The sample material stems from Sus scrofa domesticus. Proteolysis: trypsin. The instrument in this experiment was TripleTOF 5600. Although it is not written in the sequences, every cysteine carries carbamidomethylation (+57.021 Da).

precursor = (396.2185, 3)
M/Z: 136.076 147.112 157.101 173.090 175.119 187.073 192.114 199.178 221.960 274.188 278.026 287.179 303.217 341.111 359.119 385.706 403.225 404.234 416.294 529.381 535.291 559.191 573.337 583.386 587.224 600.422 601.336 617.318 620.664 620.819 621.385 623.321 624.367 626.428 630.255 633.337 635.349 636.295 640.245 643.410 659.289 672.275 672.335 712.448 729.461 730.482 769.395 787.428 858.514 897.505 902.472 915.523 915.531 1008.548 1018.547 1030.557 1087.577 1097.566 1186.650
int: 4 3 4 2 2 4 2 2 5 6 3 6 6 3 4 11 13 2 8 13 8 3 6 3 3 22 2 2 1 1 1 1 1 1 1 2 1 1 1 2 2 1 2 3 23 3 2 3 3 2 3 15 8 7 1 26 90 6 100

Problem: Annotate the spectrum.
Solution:
m/z 147.11: y1+ +K
m/z 303.22: y2+ +R
m/z 416.29: y3+ +L
m/z 529.38: y4+ +L
m/z 600.42: y5+ +A
m/z 729.46: y6+ +E
m/z 858.51: y7+ +E
m/z 915.52: y8+ +G
m/z 1030.56: y9+ +D
m/z 1087.58: y10+ +G
m/z 587.22: b6+
m/z 583.39: y5-NH3+
m/z 712.45: y6-NH3+
m/z 897.51: y8-H2O+
m/z 535.29: y10-H2O++
m/z 640.25: b7-H2O+
m/z 187.07: int(GE)
m/z 359.12: int(GDGE)

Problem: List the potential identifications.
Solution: VGDGEEALLRK (prob. 99%)

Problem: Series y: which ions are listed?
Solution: y1, y2, y3, y4, y5, y6, y7, y8, y9 and y10.

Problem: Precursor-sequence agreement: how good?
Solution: The calculated value is m/z 396.2191, and the resulting error is -1.4 ppm.